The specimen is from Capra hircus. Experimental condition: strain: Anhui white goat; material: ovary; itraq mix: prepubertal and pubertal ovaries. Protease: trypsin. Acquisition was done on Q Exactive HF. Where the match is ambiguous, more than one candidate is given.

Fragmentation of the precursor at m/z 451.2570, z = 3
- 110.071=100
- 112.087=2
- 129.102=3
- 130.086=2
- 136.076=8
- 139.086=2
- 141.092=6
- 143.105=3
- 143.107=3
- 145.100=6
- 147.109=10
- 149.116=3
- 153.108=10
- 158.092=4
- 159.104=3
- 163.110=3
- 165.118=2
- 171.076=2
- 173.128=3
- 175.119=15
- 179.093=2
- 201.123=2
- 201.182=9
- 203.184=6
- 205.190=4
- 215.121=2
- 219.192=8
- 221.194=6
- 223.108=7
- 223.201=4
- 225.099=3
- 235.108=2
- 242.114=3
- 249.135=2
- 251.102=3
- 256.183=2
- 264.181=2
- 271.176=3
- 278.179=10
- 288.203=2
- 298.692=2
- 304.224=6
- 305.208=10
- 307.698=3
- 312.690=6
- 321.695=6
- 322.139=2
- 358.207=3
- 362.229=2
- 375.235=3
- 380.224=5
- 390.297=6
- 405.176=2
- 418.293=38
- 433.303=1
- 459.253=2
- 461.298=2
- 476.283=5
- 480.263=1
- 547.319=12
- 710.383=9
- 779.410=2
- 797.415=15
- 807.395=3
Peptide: (itraq8)-LHSYATSIR (0.99)
PTMs: an iTRAQ 8-plex tag on the N-terminus
Calculated monoisotopic mass: 1350.7563 Da
Share of listed intensity explained: 66%
Observed mass: 1350.749 Da
Stretches of unproven order: none
Identified fragments: 175.119 y1; 288.203 y2; 375.235 y3; 476.283 y4; 547.319 y5; 710.383 y6; 797.415 y7; 418.293 b1; 278.179 b2(2+); 321.695 b3(2+); 158.092 y1-17; 271.176 y2-17; 358.207 y3-17; 459.253 y4-17; 779.410 y7-18; 312.690 b3-18(2+); 480.263 b6-18(2+); 390.297 a1; 173.128 int(SI-28); 201.123 int(SI); 223.108 int(SY-28); 225.099 int(HS); 235.108 int(YA); 251.102 int(SY); 322.139 int(SYA); 110.071 imm. H; 112.087 imm. R-17; 136.076 imm. Y